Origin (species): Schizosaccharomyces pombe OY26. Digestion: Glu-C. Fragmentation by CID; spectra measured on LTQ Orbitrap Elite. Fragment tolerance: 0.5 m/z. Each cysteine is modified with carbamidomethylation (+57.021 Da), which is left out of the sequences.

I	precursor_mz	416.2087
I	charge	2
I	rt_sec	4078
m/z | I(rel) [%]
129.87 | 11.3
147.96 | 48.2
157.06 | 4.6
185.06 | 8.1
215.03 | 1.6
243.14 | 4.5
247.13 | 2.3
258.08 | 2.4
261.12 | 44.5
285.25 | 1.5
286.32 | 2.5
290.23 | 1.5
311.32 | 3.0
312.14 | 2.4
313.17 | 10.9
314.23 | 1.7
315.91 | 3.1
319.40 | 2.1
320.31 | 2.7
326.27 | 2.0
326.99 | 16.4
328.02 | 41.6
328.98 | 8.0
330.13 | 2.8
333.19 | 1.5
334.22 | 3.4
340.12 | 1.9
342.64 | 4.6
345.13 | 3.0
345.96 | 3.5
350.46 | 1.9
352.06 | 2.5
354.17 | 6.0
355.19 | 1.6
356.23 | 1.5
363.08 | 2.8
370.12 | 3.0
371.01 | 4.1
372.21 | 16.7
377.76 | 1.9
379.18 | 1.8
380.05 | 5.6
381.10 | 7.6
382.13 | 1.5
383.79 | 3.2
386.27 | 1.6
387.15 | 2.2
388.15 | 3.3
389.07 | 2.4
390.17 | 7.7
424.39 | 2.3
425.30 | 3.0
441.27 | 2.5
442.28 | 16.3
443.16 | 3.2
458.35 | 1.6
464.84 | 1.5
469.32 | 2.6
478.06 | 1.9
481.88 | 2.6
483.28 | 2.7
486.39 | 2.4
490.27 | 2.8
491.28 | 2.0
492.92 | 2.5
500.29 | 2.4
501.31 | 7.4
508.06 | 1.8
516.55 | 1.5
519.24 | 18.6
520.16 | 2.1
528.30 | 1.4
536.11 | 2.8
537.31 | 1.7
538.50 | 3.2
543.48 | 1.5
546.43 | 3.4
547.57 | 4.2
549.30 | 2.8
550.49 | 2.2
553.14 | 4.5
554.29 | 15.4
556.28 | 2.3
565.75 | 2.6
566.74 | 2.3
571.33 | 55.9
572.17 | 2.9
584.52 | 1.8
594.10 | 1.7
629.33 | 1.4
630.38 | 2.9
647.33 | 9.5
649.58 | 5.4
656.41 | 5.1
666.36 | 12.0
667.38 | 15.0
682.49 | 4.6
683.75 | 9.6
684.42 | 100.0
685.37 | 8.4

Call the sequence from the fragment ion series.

With m/z 416.2087 and charge 2+, the precursor has a neutral mass of 830.403 Da.

Reading from the C-terminal end, the y series starts at water plus a proton (19.018):
y1 147.96: +128.94 = E
y2 261.12: +113.16 = L/I
y3 390.17: +129.05 = E
y4 519.24: +129.07 = E
y5 647.33: +128.09 = K/Q
Intact peptide (MH+) less the final y ion: 184.08 = a gap (could be A + L/I, or P + S, in either order)

With a proton (1.007) as the starting point, the b ladder from the N-terminus reads:
b2 185.06: +184.05 = a gap (could be A + L/I, or P + S, in either order)
b3 313.17: +128.11 = K/Q
b4 442.28: +129.11 = E
b5 571.33: +129.05 = E
b6 684.42: +113.09 = L/I
Mass difference, last b ion to MH+ minus H2O: 128.98 = E

That gives <184.05>(K/Q)EELE; these steps do not settle the rest. Mass does not tell L from I, so L stands for either.

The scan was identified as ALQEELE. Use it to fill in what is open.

184.05 = AL (calculated 184.121)
The whole peptide comes to 830.402 Da, against 830.403 measured.

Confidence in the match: 98%
Fragment ions: {"y1": 147.96, "b2": 185.06, "y2-H2O": 243.14, "y2": 261.12, "b3": 313.17, "y3-H2O": 372.21, "y3": 390.17, "b4": 442.28, "b4 13C": 443.16, "y4": 519.24, "y4 13C": 520.16, "b5-NH3": 554.29, "b5": 571.33, "b5 13C": 572.17, "y5": 647.33, "b6-H2O": 666.36, "b6-NH3": 667.38, "b6": 684.42, "b6 13C": 685.37}